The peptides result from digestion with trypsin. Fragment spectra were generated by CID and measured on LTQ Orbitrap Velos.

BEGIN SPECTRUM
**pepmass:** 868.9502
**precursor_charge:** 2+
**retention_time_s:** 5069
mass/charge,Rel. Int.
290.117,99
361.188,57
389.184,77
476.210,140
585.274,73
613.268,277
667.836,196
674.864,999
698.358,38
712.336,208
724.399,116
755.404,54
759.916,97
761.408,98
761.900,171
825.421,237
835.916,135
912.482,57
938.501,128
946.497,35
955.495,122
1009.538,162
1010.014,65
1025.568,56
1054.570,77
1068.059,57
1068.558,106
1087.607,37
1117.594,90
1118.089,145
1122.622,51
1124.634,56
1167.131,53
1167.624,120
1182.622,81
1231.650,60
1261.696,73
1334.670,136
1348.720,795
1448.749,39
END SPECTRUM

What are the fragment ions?
674.864 y12(2+), 1348.720 y12, 613.268 y5, 825.421 y7, 712.336 y6, 1009.538 y9, 476.210 y4, 938.501 y8, 724.399 y13(2+), 290.117 b3, 759.916 y14(2+), 389.184 b4, 1261.696 b12, 361.188 a4, 912.482 b9, 1025.568 b10, 1124.634 b11, 1122.622 y10

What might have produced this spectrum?
SMAVPELAILVHGEDR
ID confidence: 0.99

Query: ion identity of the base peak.
m/z 674.864: y12(2+), the last 12 residues (PELAILVHGEDR), charge 2+.

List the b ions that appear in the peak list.
b3, b4, b9, b10, b11 and b12.